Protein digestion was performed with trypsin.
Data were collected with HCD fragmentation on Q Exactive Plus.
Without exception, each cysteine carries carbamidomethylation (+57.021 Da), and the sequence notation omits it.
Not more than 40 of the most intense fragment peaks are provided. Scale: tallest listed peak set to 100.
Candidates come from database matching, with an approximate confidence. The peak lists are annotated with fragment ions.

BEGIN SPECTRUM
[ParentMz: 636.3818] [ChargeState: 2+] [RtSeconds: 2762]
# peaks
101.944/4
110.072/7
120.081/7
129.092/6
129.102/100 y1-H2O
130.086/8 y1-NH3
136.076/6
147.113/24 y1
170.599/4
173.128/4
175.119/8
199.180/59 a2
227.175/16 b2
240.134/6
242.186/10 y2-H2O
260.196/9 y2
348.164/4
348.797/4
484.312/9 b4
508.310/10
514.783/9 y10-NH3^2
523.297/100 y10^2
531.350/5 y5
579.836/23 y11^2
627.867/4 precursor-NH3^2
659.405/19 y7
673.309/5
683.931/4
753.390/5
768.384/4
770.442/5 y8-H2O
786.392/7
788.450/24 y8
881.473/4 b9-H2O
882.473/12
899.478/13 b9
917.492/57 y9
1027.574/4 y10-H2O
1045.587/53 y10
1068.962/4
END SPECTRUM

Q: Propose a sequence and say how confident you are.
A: IIKEEGAGTLLK (0.99)

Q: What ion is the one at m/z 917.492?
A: m/z 917.492 represents y9, namely the last 9 residues (EEGAGTLLK), charge 1+.

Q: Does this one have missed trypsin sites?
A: 1; cleavage was missed after K3.